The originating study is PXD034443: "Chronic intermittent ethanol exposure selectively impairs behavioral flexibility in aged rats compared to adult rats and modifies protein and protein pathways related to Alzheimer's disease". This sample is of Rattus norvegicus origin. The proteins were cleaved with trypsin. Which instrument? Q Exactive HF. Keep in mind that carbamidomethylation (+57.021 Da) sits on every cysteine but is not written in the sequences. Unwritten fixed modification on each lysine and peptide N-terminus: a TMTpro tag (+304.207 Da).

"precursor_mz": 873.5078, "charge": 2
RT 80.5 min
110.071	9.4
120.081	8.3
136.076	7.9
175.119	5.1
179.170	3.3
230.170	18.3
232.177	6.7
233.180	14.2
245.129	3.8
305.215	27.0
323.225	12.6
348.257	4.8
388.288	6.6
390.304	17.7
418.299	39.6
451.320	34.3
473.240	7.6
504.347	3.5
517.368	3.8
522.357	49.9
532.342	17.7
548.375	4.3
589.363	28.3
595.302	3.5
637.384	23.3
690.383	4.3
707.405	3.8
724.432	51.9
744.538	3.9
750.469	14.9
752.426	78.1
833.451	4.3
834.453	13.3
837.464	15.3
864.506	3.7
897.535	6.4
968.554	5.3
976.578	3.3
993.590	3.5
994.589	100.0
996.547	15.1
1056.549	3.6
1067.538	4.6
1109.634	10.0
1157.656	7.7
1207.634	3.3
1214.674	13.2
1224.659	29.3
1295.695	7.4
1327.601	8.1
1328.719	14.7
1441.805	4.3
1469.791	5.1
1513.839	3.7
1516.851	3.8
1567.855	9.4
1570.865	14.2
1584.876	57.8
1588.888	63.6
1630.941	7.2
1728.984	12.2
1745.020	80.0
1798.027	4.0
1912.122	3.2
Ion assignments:
451.320	y1 +K
522.357	y2 +A
637.384	y3 +D
750.469	y4 +L
897.535	y5 +F
994.589	y6 +P
1157.656	y7 +Y
1214.674	y8 +G
1328.719	y9 +N
418.299	b1 +L
532.342	b2 +N
589.363	b3 +G
752.426	b4 +Y
996.547	b6 +PF
1109.634	b7 +L
1224.659	b8 +D
1295.695	b9 +A
976.578	y6-H2O
1207.634	b8-NH3
390.304	a1
504.347	a2
724.432	a4
968.554	a6
864.506	precursor-H2O++
245.129	internal PF
473.240	internal PFLD
120.081	immonium F
136.076	immonium Y
305.215	whole tag
Candidates, best first:
1) LNGYPFLDAK, near certain
PTMs: only the fixed ones
Formula: C70[13C]14H130N14[15N]4O21
Calculated monoisotopic mass: 1745.0009 Da
Error: +0.1 ppm
Intensity explained: 60%
Bond coverage: 9 of 9
Organism: Rattus norvegicus
Precursor neutral mass: 1745.001 Da
Residues whose order the peaks leave open: none